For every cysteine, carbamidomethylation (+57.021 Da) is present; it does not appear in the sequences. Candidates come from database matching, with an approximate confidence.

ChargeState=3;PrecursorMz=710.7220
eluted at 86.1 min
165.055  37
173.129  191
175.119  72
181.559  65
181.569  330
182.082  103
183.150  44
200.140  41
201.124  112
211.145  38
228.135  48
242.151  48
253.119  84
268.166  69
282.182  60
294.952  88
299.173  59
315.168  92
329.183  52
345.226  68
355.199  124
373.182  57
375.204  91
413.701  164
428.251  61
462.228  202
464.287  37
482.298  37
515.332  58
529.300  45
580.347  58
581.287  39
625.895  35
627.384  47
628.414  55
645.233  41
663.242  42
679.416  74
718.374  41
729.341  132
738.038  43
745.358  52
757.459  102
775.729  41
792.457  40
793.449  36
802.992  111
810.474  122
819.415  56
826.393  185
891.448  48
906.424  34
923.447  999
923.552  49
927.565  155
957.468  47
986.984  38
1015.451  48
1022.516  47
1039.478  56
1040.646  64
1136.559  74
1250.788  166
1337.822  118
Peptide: TVNITPLALANVPPPMYYR
Est. probability: 99%
Share of listed intensity explained: 52%
Observed mass: 2129.144 Da
Residues the ladder does not order: T1-V2, P6-A8, P15-Y18
Explained peaks:
165.055  37 [unknown]
173.129  191 [a2]
175.119  72 [y1]
181.559  65 [unknown]
181.569  330 [unknown]
182.082  103 [unknown]
183.150  44 [internal PL-CO]
200.140  41 [internal NI-CO]
201.124  112 [b2]
211.145  38 [internal PL]
228.135  48 [internal NI]
242.151  48 [unknown]
253.119  84 [unknown]
268.166  69 [unknown]
282.182  60 [internal PLA]
294.952  88 [unknown]
299.173  59 [internal LAN]
315.168  92 [b3]
329.183  52 [internal NIT]
345.226  68 [unknown]
355.199  124 [unknown]
373.182  57 [unknown]
375.204  91 [unknown]
413.701  164 [y6²⁺]
428.251  61 [b4]
462.228  202 [y7²⁺]
464.287  37 [unknown]
482.298  37 [unknown]
515.332  58 [unknown]
529.300  45 [b5]
580.347  58 [internal PLALAN]
581.287  39 [unknown]
625.895  35 [unknown]
627.384  47 [unknown]
628.414  55 [unknown]
645.233  41 [unknown]
663.242  42 [unknown]
679.416  74 [unknown]
718.374  41 [unknown]
729.341  132 [y5]
738.038  43 [unknown]
745.358  52 [unknown]
757.459  102 [unknown]
775.729  41 [unknown]
792.457  40 [b8-H2O]
793.449  36 [b8-NH3]
802.992  111 [unknown]
810.474  122 [b8]
819.415  56 [unknown]
826.393  185 [y6]
891.448  48 [unknown]
906.424  34 [y7-NH3]
923.447  999 [y7]
923.552  49 [b9]
927.565  155 [unknown]
957.468  47 [unknown]
986.984  38 [unknown]
1015.451  48 [unknown]
1022.516  47 [y8]
1039.478  56 [unknown]
1040.646  64 [unknown]
1136.559  74 [y9]
1250.788  166 [unknown]
1337.822  118 [unknown]

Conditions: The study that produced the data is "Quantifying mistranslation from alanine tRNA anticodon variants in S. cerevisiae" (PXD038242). Sample: Saccharomyces cerevisiae. The sample: material: cells; medium: medium lacking leucine and uracil. Enzyme: trypsin. How were the spectra acquired? On Orbitrap Eclipse, using HCD.